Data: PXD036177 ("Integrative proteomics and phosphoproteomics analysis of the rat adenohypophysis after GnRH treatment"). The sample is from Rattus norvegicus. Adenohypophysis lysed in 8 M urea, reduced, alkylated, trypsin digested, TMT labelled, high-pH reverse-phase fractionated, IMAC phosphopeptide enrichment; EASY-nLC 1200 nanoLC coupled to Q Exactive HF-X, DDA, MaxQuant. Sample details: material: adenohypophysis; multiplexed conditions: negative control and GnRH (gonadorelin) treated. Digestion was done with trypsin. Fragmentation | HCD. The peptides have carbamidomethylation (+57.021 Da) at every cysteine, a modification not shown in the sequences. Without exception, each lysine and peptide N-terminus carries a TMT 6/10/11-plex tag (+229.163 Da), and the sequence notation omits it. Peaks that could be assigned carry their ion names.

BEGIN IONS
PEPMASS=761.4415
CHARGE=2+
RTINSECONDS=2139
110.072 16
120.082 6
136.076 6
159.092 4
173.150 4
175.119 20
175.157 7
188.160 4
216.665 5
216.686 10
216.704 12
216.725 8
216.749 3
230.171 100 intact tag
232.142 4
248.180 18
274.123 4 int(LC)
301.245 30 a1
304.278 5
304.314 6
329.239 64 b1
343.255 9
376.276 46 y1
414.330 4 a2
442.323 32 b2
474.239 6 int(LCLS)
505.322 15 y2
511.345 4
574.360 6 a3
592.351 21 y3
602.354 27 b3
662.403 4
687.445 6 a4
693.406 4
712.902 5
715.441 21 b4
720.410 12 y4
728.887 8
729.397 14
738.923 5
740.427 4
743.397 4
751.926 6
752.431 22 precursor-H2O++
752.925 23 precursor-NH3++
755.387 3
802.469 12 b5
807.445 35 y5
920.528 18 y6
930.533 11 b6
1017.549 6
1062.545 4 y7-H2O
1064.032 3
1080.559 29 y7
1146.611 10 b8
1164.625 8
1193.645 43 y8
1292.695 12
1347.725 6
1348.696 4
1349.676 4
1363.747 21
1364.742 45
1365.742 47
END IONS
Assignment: VLCLSQSEK [firm]
Elemental formula: C60[13C]8H118N14[15N]2O20S | Calculated mass: 1520.8638 Da | Precursor mass error: +3.0 ppm | Explained intensity: 62% | Backbone bonds with an ion: 8 of 8 | Neutral mass: 1520.868 Da